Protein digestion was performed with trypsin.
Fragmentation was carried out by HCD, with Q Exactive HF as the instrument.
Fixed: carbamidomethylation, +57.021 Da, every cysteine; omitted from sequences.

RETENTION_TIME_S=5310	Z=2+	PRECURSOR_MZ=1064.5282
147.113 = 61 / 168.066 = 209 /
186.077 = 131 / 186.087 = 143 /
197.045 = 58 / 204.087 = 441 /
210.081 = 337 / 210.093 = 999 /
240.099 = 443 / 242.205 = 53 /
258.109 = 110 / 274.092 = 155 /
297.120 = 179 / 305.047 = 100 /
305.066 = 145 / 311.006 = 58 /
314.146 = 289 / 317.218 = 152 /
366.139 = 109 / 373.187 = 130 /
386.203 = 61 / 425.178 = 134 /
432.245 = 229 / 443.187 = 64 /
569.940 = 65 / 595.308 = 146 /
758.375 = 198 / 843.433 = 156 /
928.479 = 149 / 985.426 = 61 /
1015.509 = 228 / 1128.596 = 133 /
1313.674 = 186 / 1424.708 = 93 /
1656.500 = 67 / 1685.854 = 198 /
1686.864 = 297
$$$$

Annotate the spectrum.
240.099 b2-H2O
1686.864 y15 iso1
314.146 int. QGQ
432.245 y4
1015.509 y9
1685.854 y15
758.375 y6
1313.674 y12
297.120 b3-H2O
843.433 y15²⁺
317.218 y3
928.479 y8
595.308 y5
186.087 int. QG
425.178 b4-H2O
1128.596 y10
373.187 int. QPF
258.109 b2
1424.708 y13-NH3
443.187 b4
386.203 int. GQLS
147.113 y1

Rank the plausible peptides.
EQGQPFQGQLSGLYYN(deam)GLK (99%)

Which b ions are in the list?
b2 and b4.

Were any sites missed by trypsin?
It has none.

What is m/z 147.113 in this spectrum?
The peak at m/z 147.113 is y1: the last residue (K), charge 1+.